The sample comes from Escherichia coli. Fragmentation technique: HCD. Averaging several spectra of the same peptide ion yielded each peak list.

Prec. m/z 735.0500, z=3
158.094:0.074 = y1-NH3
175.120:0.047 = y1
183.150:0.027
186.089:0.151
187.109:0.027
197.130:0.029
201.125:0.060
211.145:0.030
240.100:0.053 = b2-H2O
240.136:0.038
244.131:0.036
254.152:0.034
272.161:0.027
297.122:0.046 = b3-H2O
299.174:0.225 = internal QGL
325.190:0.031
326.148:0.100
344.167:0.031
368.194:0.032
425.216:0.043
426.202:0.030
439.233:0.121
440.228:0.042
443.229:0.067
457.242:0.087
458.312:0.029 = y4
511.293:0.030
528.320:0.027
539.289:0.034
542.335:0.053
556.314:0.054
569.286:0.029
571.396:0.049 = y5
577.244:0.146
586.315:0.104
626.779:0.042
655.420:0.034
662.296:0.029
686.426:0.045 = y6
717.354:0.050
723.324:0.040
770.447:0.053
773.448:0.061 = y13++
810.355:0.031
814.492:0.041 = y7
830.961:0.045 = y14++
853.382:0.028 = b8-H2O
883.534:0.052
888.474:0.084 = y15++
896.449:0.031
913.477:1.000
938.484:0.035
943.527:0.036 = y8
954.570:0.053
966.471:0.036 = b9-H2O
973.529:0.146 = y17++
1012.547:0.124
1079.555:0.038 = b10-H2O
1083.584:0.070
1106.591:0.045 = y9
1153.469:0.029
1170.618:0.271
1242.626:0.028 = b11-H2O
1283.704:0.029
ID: EQGLDDGRIIYEQDLIVAR
Estimated confidence: firm, 99%
PTMs: none
Explained intensity: 25%
Bond coverage: 11 of 18
Protein match: ATP-binding protein Uup (uup, P43672)
Residues the ladder does not order: E1-Q2, G3-L4, G7-I10, I16-A18